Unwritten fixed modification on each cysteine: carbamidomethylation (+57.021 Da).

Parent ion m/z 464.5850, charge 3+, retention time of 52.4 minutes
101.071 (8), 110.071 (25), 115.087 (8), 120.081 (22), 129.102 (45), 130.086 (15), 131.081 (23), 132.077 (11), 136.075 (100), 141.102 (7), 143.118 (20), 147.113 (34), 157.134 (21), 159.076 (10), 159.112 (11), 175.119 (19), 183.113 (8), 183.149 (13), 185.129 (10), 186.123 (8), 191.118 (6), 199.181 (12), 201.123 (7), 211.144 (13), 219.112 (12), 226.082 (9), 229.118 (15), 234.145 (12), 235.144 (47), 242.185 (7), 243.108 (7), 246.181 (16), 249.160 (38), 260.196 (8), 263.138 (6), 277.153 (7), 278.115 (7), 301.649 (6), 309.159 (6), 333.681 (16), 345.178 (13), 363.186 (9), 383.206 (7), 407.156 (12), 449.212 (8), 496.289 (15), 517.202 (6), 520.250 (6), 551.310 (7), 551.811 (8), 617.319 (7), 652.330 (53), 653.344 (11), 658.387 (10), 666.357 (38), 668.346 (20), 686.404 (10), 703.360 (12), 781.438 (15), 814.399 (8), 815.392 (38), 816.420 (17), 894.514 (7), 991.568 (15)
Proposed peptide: SANQPLINEHLR
Certainty: confident
Mods: none
Chemical formula: C59H98N20O19
Theoretical neutral mass: 1390.7317 Da
Mass error: +1.0 ppm
Cleavages seen: 5 of 11
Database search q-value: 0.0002
Precursor neutral mass: 1390.733 Da
Order not shown by the fragments: S1-A2, N3-Q4, N8-L11
Peak assignments:
| m/z | ion |
|---|---|
| 175.119 | y1 |
| 668.346 | y5 |
| 894.514 | y7 |
| 991.568 | y8 |
| 496.289 | y8++ |
| 159.076 | b2 |
| 551.310 | y9-H2O++ |
| 131.081 | a2 |
| 101.071 | immonium Q |
| 110.071 | immonium H |
| 551.811 | y9-H2O++ isotope |

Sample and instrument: Proteins were cut into peptides with trypsin. Fragmentation type: HCD.